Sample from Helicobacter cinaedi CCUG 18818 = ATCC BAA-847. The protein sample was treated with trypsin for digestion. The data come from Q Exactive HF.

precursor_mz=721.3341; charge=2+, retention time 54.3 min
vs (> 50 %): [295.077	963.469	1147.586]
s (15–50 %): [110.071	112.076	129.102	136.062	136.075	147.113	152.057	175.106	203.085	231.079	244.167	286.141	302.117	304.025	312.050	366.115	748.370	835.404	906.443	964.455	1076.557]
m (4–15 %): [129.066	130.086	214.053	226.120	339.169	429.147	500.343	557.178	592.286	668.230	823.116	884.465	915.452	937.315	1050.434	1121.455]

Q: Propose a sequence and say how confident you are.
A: M[Oxidation]M[Oxidation]ALGASGVQMGTR, probability 99%

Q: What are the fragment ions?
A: internal GA 129.066, b2-CH4SO 231.079, b2 295.077, b3-CH4SO 302.117, b3 366.115, y5 592.286, y7 748.370, y8 835.404, y9 906.443, y10 963.469, y11 1076.557, y12 1147.586

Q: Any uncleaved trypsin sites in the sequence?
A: There are none.

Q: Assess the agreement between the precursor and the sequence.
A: Theoretical m/z = 721.3334, thus error = +0.9 ppm.

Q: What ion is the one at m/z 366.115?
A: The signal at m/z 366.115 corresponds to b3, namely the first 3 residues (MMA), charge 1+.

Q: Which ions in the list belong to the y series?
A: y5, y7, y8, y9, y10, y11 and y12.